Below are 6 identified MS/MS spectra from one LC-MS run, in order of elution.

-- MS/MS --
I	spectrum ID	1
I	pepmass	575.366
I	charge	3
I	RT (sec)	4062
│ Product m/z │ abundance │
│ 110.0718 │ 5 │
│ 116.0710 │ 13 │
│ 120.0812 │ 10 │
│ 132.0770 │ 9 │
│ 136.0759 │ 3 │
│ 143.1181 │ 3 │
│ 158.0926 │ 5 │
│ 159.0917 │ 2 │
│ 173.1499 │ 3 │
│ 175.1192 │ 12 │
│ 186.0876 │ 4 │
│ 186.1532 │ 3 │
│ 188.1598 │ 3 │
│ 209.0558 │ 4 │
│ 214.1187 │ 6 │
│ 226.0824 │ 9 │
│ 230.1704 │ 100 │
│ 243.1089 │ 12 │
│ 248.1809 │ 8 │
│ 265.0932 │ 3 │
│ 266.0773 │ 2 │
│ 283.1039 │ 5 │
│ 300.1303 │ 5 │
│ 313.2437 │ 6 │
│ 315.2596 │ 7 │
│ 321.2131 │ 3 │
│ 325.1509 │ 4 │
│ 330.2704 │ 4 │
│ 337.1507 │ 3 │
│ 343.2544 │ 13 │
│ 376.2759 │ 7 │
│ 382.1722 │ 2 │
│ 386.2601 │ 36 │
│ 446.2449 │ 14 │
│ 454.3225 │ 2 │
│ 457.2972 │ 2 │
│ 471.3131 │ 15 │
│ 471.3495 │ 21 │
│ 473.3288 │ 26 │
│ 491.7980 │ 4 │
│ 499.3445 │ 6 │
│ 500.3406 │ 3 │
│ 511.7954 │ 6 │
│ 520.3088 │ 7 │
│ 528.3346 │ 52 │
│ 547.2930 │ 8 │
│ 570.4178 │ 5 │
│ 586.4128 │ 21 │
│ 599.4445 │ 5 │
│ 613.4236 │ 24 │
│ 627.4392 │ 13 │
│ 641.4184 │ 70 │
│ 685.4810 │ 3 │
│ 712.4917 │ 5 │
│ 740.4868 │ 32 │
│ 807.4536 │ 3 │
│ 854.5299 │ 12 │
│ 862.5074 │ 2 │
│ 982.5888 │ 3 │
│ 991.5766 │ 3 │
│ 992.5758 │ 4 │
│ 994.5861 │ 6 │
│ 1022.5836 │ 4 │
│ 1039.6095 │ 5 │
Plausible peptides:
1. [TMT6plex]-LQGLVNQGVLK[TMT6plex]P (99%)
Modified residues: a TMT 6/10/11-plex tag on the N-terminus and a TMT 6/10/11-plex tag on K11; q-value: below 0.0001; Measured neutral mass: 1723.076 Da
Assigned peaks: 116.07 is y1; 230.17 is whole tag; 300.13 is int. NQG; 315.26 is a1; 343.25 is b1; 471.31 is b2; 473.33 is y2; 500.34 is a3; 528.33 is b3; 570.42 is int. VLK[TMT6plex]; 586.41 is y3; 613.42 is a4; 627.44 is int. GVLK[TMT6plex]; 641.42 is b4; 685.48 is y4; 712.49 is a5; 740.49 is b5; 854.53 is b6; 982.59 is b7; 1022.58 is b8-NH3; 1039.61 is b8

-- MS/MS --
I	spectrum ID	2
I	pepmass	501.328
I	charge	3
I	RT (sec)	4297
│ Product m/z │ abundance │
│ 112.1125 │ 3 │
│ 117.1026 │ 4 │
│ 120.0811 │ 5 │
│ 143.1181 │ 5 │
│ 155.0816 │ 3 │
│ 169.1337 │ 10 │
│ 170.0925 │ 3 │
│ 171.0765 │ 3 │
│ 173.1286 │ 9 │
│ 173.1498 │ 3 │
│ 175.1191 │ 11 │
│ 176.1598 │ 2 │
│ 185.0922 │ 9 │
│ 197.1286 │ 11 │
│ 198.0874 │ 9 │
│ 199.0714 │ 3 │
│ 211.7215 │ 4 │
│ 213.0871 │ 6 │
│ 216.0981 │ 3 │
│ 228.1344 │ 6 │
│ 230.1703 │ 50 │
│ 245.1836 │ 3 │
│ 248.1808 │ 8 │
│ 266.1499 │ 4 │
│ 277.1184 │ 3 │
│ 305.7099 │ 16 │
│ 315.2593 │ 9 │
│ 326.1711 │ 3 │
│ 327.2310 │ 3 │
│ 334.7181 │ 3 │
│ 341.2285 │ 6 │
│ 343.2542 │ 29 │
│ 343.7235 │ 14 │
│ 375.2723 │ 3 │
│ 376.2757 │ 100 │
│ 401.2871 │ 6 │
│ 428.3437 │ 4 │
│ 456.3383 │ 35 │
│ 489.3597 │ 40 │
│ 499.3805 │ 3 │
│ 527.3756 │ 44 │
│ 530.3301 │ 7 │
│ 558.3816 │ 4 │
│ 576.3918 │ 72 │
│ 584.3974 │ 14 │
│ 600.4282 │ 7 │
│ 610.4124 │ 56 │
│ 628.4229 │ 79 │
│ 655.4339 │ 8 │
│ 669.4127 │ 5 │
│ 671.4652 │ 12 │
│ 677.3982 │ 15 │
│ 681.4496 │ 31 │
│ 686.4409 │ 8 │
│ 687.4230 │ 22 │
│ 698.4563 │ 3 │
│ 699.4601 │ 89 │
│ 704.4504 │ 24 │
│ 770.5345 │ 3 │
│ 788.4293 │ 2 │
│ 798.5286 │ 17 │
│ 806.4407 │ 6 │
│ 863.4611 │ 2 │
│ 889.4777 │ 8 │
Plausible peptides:
1. [TMT6plex]-LLATAVQSLK[TMT6plex] (99%)
Modified residues: a TMT 6/10/11-plex tag on the N-terminus and a TMT 6/10/11-plex tag on K10; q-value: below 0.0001; Measured neutral mass: 1500.962 Da
Assigned peaks: 198.09 is int. QS-H2O; 216.10 is int. QS; 228.13 is int. VQ; 230.17 is whole tag; 245.18 is y2^2; 315.26 is a1; 343.25 is b1; 343.72 is y4-H2O^2; 376.28 is y1; 428.34 is a2; 456.34 is b2; 489.36 is y2; 499.38 is a3; 527.38 is b3; 558.38 is y3-H2O; 576.39 is y3; 600.43 is a4; 610.41 is b4-H2O; 628.42 is b4; 671.47 is a5; 681.45 is b5-H2O; 686.44 is y4-H2O; 687.42 is y4-NH3; 699.46 is b5; 704.45 is y4; 770.53 is a6; 798.53 is b6

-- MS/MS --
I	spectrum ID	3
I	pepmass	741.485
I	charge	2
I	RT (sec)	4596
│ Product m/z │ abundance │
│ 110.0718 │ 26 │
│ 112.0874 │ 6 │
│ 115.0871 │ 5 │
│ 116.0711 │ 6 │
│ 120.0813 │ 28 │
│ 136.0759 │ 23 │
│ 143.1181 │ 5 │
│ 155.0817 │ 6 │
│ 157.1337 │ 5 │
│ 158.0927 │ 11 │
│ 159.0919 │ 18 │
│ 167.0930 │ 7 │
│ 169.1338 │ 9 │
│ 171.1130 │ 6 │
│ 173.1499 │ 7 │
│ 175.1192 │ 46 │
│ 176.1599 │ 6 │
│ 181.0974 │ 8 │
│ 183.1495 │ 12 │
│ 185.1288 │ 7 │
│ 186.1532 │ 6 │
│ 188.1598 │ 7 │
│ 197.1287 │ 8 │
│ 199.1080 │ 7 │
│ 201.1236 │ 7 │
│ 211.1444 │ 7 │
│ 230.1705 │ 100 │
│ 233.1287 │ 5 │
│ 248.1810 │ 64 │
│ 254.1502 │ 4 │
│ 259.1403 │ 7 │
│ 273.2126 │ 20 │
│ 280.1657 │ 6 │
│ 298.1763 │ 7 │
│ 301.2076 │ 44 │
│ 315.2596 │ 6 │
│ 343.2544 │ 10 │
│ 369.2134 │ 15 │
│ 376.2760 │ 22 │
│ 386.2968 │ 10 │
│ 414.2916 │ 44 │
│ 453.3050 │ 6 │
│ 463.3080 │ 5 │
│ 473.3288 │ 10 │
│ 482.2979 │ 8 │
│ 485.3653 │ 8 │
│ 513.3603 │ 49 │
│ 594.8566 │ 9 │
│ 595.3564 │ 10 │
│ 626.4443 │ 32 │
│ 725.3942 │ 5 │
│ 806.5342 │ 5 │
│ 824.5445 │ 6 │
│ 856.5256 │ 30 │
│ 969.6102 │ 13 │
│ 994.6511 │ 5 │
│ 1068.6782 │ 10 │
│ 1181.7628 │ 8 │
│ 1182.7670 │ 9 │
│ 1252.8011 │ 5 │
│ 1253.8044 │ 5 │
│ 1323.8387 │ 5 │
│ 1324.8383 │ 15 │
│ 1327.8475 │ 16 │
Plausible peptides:
1. [TMT6plex]-ALVIPTVAIVTR (99%)
Modified residues: a TMT 6/10/11-plex tag on the N-terminus; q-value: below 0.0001; Measured neutral mass: 1480.955 Da
Assigned peaks: 112.09 is imm(R-NH3); 158.09 is y1-NH3; 175.12 is y1; 230.17 is whole tag; 259.14 is y2-NH3; 273.21 is a1; 280.17 is int. PTV-H2O; 298.18 is int. PTV; 301.21 is b1; 369.21 is int. PTVA; 386.30 is a2; 414.29 is b2; 482.30 is int. PTVAI; 485.37 is a3; 513.36 is b3; 626.44 is b4; 806.53 is b6-H2O; 824.54 is b6; 856.53 is y8; 969.61 is y9; 994.65 is b8; 1068.68 is y10; 1181.76 is y11; 1182.77 is y11 iso1

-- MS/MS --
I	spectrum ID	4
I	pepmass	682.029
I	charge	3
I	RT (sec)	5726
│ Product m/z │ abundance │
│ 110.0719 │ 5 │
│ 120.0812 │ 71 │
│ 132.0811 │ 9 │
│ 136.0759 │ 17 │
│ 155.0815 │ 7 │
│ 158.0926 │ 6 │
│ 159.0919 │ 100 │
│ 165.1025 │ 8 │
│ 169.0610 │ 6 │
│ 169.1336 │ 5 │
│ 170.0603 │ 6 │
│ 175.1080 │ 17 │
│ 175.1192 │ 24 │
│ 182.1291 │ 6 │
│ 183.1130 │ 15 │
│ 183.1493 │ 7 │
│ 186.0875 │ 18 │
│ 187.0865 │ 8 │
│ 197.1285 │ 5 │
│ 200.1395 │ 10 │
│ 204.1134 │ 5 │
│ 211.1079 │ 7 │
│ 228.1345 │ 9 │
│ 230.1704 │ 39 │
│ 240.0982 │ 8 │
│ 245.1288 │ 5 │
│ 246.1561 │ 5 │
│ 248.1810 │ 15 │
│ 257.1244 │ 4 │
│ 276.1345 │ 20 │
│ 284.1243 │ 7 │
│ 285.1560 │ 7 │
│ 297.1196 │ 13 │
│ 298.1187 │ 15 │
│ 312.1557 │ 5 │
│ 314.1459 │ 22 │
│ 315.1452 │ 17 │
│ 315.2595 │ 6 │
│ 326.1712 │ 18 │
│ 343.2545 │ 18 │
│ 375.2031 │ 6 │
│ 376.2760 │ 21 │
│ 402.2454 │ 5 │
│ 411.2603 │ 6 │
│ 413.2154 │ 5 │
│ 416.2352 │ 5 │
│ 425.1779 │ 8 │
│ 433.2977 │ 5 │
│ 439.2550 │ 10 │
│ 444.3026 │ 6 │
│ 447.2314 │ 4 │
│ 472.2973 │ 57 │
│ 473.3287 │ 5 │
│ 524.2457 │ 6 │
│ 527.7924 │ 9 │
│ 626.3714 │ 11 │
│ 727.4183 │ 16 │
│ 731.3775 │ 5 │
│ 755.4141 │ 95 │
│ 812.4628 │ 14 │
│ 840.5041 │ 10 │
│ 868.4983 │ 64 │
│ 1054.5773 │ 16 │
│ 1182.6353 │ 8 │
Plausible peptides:
1. [TMT6plex]-LEPGEIWQGQQVFQVG (99%)
Modified residues: a TMT 6/10/11-plex tag on the N-terminus; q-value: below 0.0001; Protein's organism: Synechococcus elongatus; Measured neutral mass: 2043.065 Da
Assigned peaks: 120.08 is imm(F); 155.08 is int. PG; 158.09 is int. QG-CO; 159.09 is imm(W); 175.11 is y2; 186.09 is int. QG; 200.14 is int. QV-CO; 228.13 is int. QV; 230.17 is whole tag; 257.12 is int. QQ; 276.13 is int. FQ; 284.12 is int. EPG; 285.16 is y3-H2O; 314.15 is int. QGQ; 315.15 is int. WQ; 315.26 is a1; 343.25 is b1; 375.20 is int. QVF; 413.22 is int. GQQV; 444.30 is a2; 472.30 is b2; 626.37 is b4; 727.42 is a5; 755.41 is b5; 840.50 is a6; 868.50 is b6; 1054.58 is b7; 1182.64 is b8

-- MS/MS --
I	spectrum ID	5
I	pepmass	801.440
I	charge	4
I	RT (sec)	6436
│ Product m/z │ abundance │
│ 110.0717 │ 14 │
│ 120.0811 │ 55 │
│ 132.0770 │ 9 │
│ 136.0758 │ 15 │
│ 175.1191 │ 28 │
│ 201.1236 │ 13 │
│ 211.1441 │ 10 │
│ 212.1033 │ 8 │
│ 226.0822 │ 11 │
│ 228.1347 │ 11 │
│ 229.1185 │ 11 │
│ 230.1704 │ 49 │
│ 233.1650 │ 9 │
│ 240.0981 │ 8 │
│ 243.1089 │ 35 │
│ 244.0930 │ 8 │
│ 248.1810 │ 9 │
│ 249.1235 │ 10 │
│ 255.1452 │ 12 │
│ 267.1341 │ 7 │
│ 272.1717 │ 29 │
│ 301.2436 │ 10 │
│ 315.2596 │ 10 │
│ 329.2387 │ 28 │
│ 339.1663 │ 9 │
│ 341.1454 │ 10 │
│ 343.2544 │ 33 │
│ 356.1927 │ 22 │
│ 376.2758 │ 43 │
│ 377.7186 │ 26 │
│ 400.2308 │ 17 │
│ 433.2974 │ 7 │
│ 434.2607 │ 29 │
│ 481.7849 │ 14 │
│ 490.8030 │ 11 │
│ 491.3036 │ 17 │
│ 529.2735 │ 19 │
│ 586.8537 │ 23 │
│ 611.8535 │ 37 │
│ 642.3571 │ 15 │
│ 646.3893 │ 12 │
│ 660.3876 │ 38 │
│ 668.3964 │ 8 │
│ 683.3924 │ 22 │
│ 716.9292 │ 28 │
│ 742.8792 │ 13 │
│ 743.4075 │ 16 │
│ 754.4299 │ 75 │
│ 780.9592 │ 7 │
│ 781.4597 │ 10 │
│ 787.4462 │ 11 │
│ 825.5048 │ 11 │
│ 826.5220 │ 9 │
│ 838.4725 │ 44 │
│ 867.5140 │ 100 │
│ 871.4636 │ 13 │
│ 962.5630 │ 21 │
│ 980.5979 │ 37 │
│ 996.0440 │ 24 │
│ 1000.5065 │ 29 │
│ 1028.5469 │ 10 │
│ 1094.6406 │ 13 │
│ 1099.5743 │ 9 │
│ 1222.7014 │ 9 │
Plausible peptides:
1. [TMT6plex]-VPALNTHPLFIQDLSDLVEQTLEQPR (99%)
Modified residues: a TMT 6/10/11-plex tag on the N-terminus; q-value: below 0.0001; Protein's organism: Synechococcus elongatus; Measured neutral mass: 3201.731 Da
Assigned peaks: 110.07 is imm(H); 120.08 is imm(F); 175.12 is y1; 230.17 is whole tag; 255.15 is y2-NH3; 272.17 is y2; 301.24 is a1; 329.24 is b1; 400.23 is y3; 481.78 is b7^2; 529.27 is y4; 586.85 is b9^2; 642.36 is y5; 660.39 is b10^2; 716.93 is b11^2; 743.41 is y6; 780.96 is b12^2; 781.46 is b12^2 iso1; 825.50 is b6; 838.47 is b13^2; 871.46 is y7; 962.56 is b7; 996.04 is b16^2; 1000.51 is y8; 1099.57 is y9
Likely also present: [TMT6plex]-LPGGEALINQLFT/2 at m/z 801.46, with 267.13 is y2; 683.39 is b5; 754.43 is b6; 867.51 is b7; 980.60 is b8; 1094.64 is b9; 1222.70 is b10

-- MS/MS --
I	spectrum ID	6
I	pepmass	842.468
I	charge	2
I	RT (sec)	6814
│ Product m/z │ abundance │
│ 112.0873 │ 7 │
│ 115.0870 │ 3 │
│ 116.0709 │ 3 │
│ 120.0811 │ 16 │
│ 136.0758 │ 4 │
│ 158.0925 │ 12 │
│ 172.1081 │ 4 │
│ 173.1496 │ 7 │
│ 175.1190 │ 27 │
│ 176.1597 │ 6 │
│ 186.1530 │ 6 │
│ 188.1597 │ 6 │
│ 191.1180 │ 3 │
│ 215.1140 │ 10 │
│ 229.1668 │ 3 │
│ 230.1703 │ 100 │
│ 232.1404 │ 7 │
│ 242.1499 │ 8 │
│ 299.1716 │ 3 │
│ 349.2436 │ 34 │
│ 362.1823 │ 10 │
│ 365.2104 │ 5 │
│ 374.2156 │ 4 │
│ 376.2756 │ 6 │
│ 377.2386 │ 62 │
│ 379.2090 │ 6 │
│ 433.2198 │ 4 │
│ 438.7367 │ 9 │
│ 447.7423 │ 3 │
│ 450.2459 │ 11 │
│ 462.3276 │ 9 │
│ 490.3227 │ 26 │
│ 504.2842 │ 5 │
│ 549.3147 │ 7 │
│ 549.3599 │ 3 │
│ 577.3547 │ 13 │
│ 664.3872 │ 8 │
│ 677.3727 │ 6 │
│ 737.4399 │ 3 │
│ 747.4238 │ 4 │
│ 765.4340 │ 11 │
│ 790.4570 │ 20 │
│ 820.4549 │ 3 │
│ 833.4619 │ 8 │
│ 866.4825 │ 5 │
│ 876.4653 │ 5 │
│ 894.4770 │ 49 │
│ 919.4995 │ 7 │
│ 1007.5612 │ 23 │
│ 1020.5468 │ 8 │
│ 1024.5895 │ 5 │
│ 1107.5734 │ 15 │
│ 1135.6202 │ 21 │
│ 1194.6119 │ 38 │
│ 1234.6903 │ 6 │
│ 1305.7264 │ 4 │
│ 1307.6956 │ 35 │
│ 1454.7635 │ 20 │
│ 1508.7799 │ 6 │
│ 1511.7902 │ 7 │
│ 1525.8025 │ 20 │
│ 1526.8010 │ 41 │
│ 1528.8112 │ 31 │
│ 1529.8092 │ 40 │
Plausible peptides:
1. [TMT6plex]-FLSSTELQVAFGR (99%)
Modified residues: a TMT 6/10/11-plex tag on the N-terminus; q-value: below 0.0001; Protein's organism: Synechococcus elongatus; Measured neutral mass: 1682.921 Da
Assigned peaks: 112.09 is imm(R-NH3); 120.08 is imm(F); 158.09 is y1-NH3; 175.12 is y1; 215.11 is y2-NH3; 230.17 is whole tag; 232.14 is y2; 242.15 is int. LQ; 299.17 is int. QVA; 349.24 is a1; 362.18 is y3-NH3; 377.24 is b1; 379.21 is y3; 433.22 is y4-NH3; 450.25 is y4; 462.33 is a2; 490.32 is b2; 549.31 is y5; 549.36 is a3; 577.35 is b3; 664.39 is b4; 677.37 is y6; 737.44 is a5; 747.42 is b5-H2O; 765.43 is b5; 790.46 is y7; 833.46 is prec-H2O^2; 866.48 is a6; 876.47 is b6-H2O; 894.48 is b6; 919.50 is y8; 1007.56 is b7; 1020.55 is y9; 1107.57 is y10; 1135.62 is b8; 1194.61 is y11; 1234.69 is b9; 1305.73 is b10; 1307.70 is y12

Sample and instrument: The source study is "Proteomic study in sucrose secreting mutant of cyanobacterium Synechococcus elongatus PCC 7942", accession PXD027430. The analysed material came from Synechococcus elongatus PCC 7942 = FACHB-805. Proteomic analysis of a Synechococcus elongatus PCC 7942 strain engineered for inducible sucrose secretion, to see how sucrose export changes the proteome. Samples were TMT-labelled and pooled, so the single run holds several conditions mixed together. Sample details: strain: PCC 7942. The proteins had been digested by trypsin. Spectra from Q Exactive HF.